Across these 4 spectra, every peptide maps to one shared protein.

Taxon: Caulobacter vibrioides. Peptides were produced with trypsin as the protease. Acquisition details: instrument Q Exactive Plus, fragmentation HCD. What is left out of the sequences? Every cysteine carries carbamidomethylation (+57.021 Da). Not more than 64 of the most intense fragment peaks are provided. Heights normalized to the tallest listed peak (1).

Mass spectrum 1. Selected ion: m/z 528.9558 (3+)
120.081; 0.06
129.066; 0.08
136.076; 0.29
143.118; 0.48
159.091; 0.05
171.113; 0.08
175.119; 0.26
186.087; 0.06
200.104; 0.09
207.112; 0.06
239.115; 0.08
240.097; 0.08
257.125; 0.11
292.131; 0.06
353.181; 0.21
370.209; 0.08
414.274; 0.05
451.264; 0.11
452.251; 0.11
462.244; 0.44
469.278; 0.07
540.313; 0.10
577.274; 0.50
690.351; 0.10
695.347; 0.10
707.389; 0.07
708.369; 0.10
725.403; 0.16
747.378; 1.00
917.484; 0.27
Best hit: QQLVAQGIGLDTWR
Confidence: 99%
Interpreted peaks:
120.081; 0.06 none
129.066; 0.08 none
136.076; 0.29 none
143.118; 0.48 internal VA-CO
159.091; 0.05 immonium W
171.113; 0.08 internal VA
175.119; 0.26 y1
186.087; 0.06 internal QG
200.104; 0.09 internal AQ
207.112; 0.06 none
239.115; 0.08 b2-H2O
240.097; 0.08 b2-NH3
257.125; 0.11 b2
292.131; 0.06 none
353.181; 0.21 b3-NH3
370.209; 0.08 b3
414.274; 0.05 none
451.264; 0.11 b4-H2O
452.251; 0.11 b4-NH3
462.244; 0.44 y3
469.278; 0.07 b4
540.313; 0.10 b5
577.274; 0.50 y4
690.351; 0.10 y5
695.347; 0.10 none
707.389; 0.07 b7-H2O
708.369; 0.10 b7-NH3
725.403; 0.16 none
747.378; 1.00 y6
917.484; 0.27 y8

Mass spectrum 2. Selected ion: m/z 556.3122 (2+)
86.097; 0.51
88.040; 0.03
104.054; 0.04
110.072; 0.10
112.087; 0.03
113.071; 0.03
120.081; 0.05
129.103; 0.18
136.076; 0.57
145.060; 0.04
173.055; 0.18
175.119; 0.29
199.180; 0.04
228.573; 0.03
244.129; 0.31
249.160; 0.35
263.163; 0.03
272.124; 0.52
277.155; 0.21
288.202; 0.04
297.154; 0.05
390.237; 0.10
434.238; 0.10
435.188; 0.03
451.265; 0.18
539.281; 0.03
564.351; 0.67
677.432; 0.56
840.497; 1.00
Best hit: DGVYIIYLR
Confidence: 99%
Interpreted peaks:
86.097; 0.51 immonium L/I
88.040; 0.03 a1
104.054; 0.04 none
110.072; 0.10 none
112.087; 0.03 immonium R-NH3
113.071; 0.03 none
120.081; 0.05 none
129.103; 0.18 none
136.076; 0.57 immonium Y
145.060; 0.04 a2
173.055; 0.18 b2
175.119; 0.29 y1
199.180; 0.04 none
228.573; 0.03 none
244.129; 0.31 a3
249.160; 0.35 internal YI-CO
263.163; 0.03 none
272.124; 0.52 b3
277.155; 0.21 internal YI
288.202; 0.04 y2
297.154; 0.05 none
390.237; 0.10 internal YII
434.238; 0.10 y3-NH3
435.188; 0.03 b4
451.265; 0.18 y3
539.281; 0.03 none
564.351; 0.67 y4
677.432; 0.56 y5
840.497; 1.00 y6

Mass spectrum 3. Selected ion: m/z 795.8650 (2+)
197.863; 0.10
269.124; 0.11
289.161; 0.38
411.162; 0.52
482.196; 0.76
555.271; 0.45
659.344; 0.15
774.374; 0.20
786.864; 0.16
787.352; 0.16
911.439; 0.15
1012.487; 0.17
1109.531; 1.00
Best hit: [Gln->pyro-Glu]-QGGANAPTHDQIENR
Confidence: 99%
Interpreted peaks:
197.863; 0.10 none
269.124; 0.11 none
289.161; 0.38 y2
411.162; 0.52 b5
482.196; 0.76 b6
555.271; 0.45 y9²⁺
659.344; 0.15 y5
774.374; 0.20 y6
786.864; 0.16 precursor-H2O²⁺
787.352; 0.16 precursor-NH3²⁺
911.439; 0.15 y7
1012.487; 0.17 y8
1109.531; 1.00 y9

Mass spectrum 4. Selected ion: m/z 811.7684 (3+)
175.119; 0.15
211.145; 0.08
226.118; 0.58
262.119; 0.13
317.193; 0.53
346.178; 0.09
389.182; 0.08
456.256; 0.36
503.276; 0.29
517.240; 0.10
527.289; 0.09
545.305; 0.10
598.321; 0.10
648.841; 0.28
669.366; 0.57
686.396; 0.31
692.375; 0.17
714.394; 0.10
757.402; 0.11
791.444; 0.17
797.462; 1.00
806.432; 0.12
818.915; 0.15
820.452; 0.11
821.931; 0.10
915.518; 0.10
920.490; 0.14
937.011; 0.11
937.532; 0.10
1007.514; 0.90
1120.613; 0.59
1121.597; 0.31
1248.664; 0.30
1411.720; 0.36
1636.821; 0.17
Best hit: RLADAAAKPQYQISEVFLDAAR
Confidence: 99%
Interpreted peaks:
175.119; 0.15 y1
211.145; 0.08 none
226.118; 0.58 internal PQ
262.119; 0.13 none
317.193; 0.53 y3
346.178; 0.09 none
389.182; 0.08 internal PQY
456.256; 0.36 b4
503.276; 0.29 b10-NH3²⁺
517.240; 0.10 internal PQYQ
527.289; 0.09 b5
545.305; 0.10 y5
598.321; 0.10 b6
648.841; 0.28 b12-NH3²⁺
669.366; 0.57 b7
686.396; 0.31 none
692.375; 0.17 y6
714.394; 0.10 none
757.402; 0.11 b14²⁺
791.444; 0.17 y7
797.462; 1.00 b8
806.432; 0.12 none
818.915; 0.15 y14²⁺
820.452; 0.11 none
821.931; 0.10 b15²⁺
915.518; 0.10 none
920.490; 0.14 y8
937.011; 0.11 none
937.532; 0.10 none
1007.514; 0.90 y9
1120.613; 0.59 y10
1121.597; 0.31 b21-NH3²⁺
1248.664; 0.30 y11
1411.720; 0.36 y12
1636.821; 0.17 y14

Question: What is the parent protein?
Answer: Parvulin-like PPIase (CCNA_01759, A0A0H3C8Y4).

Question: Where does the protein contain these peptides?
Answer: QQLVAQGIGLDTWR (150-163), RLADAAAKPQYQISEVFLDAAR (197-218), DGVYIIYLR (293-301), QGGANAPTHDQIENR (409-423).

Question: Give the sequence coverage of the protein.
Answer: Coverage = 60/449 residues = 13%.